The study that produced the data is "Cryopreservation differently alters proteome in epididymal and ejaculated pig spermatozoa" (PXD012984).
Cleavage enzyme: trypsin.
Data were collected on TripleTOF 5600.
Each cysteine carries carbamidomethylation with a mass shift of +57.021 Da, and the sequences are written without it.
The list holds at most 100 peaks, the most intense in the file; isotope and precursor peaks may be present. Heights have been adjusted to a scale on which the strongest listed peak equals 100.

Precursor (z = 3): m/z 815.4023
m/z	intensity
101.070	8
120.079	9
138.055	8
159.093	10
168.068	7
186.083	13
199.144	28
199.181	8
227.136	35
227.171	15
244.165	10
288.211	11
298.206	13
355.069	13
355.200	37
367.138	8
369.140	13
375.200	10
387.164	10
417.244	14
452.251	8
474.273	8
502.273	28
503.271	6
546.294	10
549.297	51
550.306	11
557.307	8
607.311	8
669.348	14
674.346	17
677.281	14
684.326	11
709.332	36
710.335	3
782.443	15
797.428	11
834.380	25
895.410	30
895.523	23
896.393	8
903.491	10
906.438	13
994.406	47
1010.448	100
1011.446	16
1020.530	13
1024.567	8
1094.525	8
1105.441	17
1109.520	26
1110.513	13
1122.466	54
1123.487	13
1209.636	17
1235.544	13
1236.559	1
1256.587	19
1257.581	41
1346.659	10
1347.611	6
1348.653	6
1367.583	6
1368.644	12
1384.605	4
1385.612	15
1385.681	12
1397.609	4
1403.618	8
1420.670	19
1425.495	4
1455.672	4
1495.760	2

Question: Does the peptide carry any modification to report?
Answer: Nope.

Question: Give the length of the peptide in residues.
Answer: Peptide length = 20 residues.

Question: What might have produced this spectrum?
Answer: LLAVQEQLEGQLQCCQEELR (0.99)

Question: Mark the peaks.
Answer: imm(Q) (101.070), a_2 (199.181), b_2 (227.171), b_3 (298.206), y_3 (417.244), y_4 (546.294), y_5 (674.346), b_7 (782.443), y_6 (834.380), b_8 (895.523), y_7 (994.406), b_9 (1024.567), y_8-NH3 (1105.441), y_18(2+) (1109.520), y_8 (1122.466), b_11 (1209.636), y_9 (1235.544), y_11-NH3 (1403.618)

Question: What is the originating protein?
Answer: Coiled-coil domain-containing protein 136 isoform X3 (A0A480JSN0), residues 997 to 1016 (shared; other genes: 10).